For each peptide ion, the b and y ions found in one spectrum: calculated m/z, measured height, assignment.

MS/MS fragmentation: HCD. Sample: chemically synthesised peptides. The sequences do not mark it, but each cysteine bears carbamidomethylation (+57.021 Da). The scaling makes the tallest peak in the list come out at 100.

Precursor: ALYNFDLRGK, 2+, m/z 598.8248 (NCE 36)
(147.113 : 3) = y1;(185.128 : 34) = b2;(204.134 : 3) = y2;(348.192 : 4) = b3;(360.235 : 9) = y3;(368.211 : 5) = y6++;(425.233 : 8) = y7++;(473.319 : 100) = y4;(506.764 : 14) = y8++;(563.306 : 4) = y9++
(588.346 : 35) = y5;(735.415 : 57) = y6;(849.458 : 99) = y7;(1012.521 : 85) = y8;(1125.605 : 1) = y9

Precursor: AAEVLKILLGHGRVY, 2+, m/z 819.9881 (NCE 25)
(143.081 : 8) = b2;(182.081 : 10) = y1;(272.124 : 34) = b3;(371.193 : 61) = b4;(437.251 : 7) = y3;(484.277 : 49) = b5;(494.272 : 31) = y4;(578.353 : 25) = y10++;(612.372 : 11) = b6;(631.331 : 36) = y5
(634.896 : 21) = y11++;(679.917 : 61) = b13++;(684.430 : 30) = y12++;(688.353 : 100) = y6;(725.456 : 48) = b7;(729.451 : 82) = b14++;(748.951 : 16) = y13++;(784.470 : 5) = y14++;(801.437 : 54) = y7;(838.540 : 39) = b8
(914.521 : 64) = y8;(951.624 : 31) = b9;(1008.645 : 10) = b10;(1027.605 : 61) = y9;(1145.704 : 13) = b11;(1155.700 : 34) = y10;(1202.726 : 3) = b12;(1268.784 : 18) = y11

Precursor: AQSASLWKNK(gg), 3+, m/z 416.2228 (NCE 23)
(131.081 : 19) = y1++;(200.103 : 94) = b2;(252.150 : 3) = y3++;(261.156 : 17) = y1;(287.135 : 10) = b3;(345.190 : 16) = y4++;(358.172 : 3) = b4;(375.199 : 22) = y2;(401.732 : 13) = y5++;(436.735 : 7) = b8++
(445.248 : 28) = y6++;(480.767 : 12) = y7++;(493.756 : 2) = b9++;(503.294 : 45) = y3;(524.283 : 66) = y8++;(558.288 : 17) = b6;(588.312 : 4) = y9++;(689.373 : 100) = y4;(802.457 : 18) = y5;(872.462 : 4) = b8
(889.489 : 33) = y6

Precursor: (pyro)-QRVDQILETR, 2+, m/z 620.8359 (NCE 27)
(175.119 : 15) = y1;(268.140 : 14) = b2;(276.167 : 100) = y2;(405.209 : 6) = y3;(482.236 : 57) = b4;(518.293 : 9) = y4;(610.294 : 4) = b5;(631.377 : 9) = y5;(723.378 : 7) = b6;(759.436 : 47) = y6
(836.462 : 7) = b7;(874.463 : 8) = y7;(965.505 : 74) = b8;(973.531 : 11) = y8;(1066.553 : 8) = b9

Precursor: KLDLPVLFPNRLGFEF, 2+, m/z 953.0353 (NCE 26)
(166.086 : 3) = y1;(242.186 : 12) = b2;(357.213 : 37) = b3;(470.297 : 100) = b4;(567.350 : 4) = b5;(612.303 : 13) = y5;(666.419 : 23) = b6;(703.930 : 9) = b12++;(718.390 : 11) = y12++;(768.404 : 3) = y6
(774.932 : 7) = y13++;(779.503 : 36) = b7;(805.974 : 22) = b14++;(870.496 : 56) = b15++;(888.988 : 5) = y15++;(926.571 : 58) = b8;(979.500 : 89) = y8;(1126.568 : 44) = y9;(1239.652 : 21) = y10;(1338.720 : 5) = y11
(1435.773 : 43) = y12

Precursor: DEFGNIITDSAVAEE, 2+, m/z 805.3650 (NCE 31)
(148.060 : 92) = y1;(245.077 : 55) = b2;(277.103 : 53) = y2;(348.140 : 47) = y3;(392.145 : 15) = b3;(447.209 : 9) = y4;(449.167 : 8) = b4;(563.210 : 38) = b5;(676.294 : 100) = b6;(789.378 : 30) = b7
(821.352 : 9) = y8;(934.436 : 9) = y9;(1005.452 : 11) = b9;(1163.521 : 15) = b11;(1262.590 : 8) = b12

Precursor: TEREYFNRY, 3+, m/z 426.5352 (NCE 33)
(182.081 : 7) = y1;(194.103 : 1) = b3++;(226.616 : 2) = y3++;(231.098 : 4) = b2;(258.624 : 3) = b4++;(300.150 : 1) = y4++;(338.182 : 10) = y2;(387.199 : 17) = b3;(452.225 : 92) = y3;(516.241 : 33) = b4
(524.254 : 52) = y7++;(548.762 : 1) = b8++;(588.775 : 100) = y8++;(599.294 : 78) = y4;(679.305 : 24) = b5;(762.357 : 10) = y5;(891.400 : 6) = y6

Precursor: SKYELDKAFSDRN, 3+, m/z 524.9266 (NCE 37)
(133.061 : 9) = y1;(216.134 : 36) = b2;(289.162 : 35) = y2;(319.648 : 2) = y5++;(379.198 : 13) = b3;(404.189 : 11) = y3;(419.214 : 17) = y7++;(468.245 : 3) = b8++;(476.728 : 11) = y8++;(491.221 : 68) = y4
(508.240 : 6) = b4;(533.270 : 16) = y9++;(597.791 : 15) = y10++;(638.289 : 100) = y5;(679.323 : 32) = y11++;(709.326 : 95) = y6;(736.351 : 4) = b6;(837.421 : 25) = y7;(864.446 : 1) = b7;(952.448 : 22) = y8
(1065.532 : 14) = y9;(1194.575 : 2) = y10

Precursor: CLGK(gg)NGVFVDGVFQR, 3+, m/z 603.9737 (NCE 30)
(175.119 : 8) = y1;(274.122 : 12) = b2;(303.178 : 5) = y2;(331.143 : 3) = b3;(361.185 : 2) = y6++;(410.719 : 1) = y7++;(422.211 : 3) = b7++;(450.246 : 25) = y3;(495.745 : 4) = b8++;(545.279 : 2) = b9++
(549.314 : 6) = y4;(573.281 : 4) = b4;(606.336 : 60) = y5;(721.363 : 100) = y6;(744.346 : 4) = b6;(768.900 : 2) = y13++;(820.431 : 43) = y7;(843.414 : 16) = b7;(967.500 : 49) = y8;(990.483 : 10) = b8
(1237.632 : 2) = y11

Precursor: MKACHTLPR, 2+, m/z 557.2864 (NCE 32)
(175.119 : 28) = y1;(260.143 : 24) = b2;(272.172 : 39) = y2;(312.185 : 9) = y5++;(331.180 : 12) = b3;(385.256 : 10) = y3;(427.719 : 32) = y7++;(486.303 : 25) = y4;(491.766 : 66) = y8++;(623.362 : 37) = y5
(729.317 : 11) = b6;(783.393 : 43) = y6;(842.401 : 12) = b7;(854.430 : 100) = y7;(982.525 : 9) = y8